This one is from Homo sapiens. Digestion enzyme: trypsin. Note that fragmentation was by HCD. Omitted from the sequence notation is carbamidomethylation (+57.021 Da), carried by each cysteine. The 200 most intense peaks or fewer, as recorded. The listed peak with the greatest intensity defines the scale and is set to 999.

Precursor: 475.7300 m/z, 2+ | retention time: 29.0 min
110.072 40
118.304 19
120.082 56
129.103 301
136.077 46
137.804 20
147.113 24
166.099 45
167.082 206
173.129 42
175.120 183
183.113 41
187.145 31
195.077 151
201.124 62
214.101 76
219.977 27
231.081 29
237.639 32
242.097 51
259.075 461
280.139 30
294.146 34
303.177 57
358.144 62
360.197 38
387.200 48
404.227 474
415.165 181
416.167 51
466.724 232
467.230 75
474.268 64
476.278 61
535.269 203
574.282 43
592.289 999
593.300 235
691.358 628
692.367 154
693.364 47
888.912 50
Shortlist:
#1 QMVGMTQR: 99%
Modifications: none | Theoretical neutral mass: 949.4474 Da | Precursor error: -2.0 ppm | From protein: Kelch-like protein 29 (KLHL29, Q96CT2) | Organism: Homo sapiens | Neutral mass: 949.445 Da
Fragment ions:
ion	m/z
y5	592.29
y6	691.36
y3	404.23
p-18(2+)	466.72
y4	535.27
y1	175.12
y6+i	692.37
p-18(2+)+i	467.23
y2	303.18
b2-18	242.10
y3-17	387.20
y6+2i	693.36
y5-18	574.28